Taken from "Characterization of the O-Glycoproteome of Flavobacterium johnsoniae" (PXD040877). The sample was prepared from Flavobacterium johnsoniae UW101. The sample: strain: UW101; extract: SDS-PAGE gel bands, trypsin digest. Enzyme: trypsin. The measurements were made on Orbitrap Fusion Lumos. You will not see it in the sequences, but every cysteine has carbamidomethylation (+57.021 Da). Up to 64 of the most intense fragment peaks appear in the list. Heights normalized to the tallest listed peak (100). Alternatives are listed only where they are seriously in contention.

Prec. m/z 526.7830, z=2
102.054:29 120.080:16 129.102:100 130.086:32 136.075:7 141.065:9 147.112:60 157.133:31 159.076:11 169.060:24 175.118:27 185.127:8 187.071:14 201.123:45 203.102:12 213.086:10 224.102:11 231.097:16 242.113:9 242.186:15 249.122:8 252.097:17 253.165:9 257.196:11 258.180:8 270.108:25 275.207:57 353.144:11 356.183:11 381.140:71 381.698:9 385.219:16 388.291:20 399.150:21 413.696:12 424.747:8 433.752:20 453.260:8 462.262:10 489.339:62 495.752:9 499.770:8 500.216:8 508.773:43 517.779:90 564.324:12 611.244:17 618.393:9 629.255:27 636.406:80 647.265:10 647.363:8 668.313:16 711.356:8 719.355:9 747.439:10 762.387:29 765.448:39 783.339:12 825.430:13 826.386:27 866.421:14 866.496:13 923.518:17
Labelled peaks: 102.054: a1, 120.080: Imm-F, 129.102: y1-H2O, 130.086: y1-NH3, 147.112: y1, 159.076: a2, 169.060: b2-H2O, 187.071: b2, 203.102: internal TE-CO, 213.086: internal TE-H2O, 231.097: internal TE, 242.186: internal IK, 249.122: internal FT, 257.196: y2-H2O, 258.180: y2-NH3, 270.108: b3-H2O, 275.207: y2, 388.291: y3, 399.150: b4-H2O, 424.747: y7-H2O^2+, 433.752: y7^2+, 453.260: y8-H2O^2+, 462.262: y8^2+, 489.339: y4, 517.779: p-H2O^2+, 618.393: y5-H2O, 636.406: y5, 647.265: b6-H2O, 747.439: y6-H2O, 765.448: y6, 866.496: y7, 923.518: y8
Candidates:
1. EGTEFTIKK	firm, 99%
Modifications: none | Cleavages seen: 8 of 8 | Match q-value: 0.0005 | Observed mass: 1051.551 Da | Order not fixed by the main ion series: none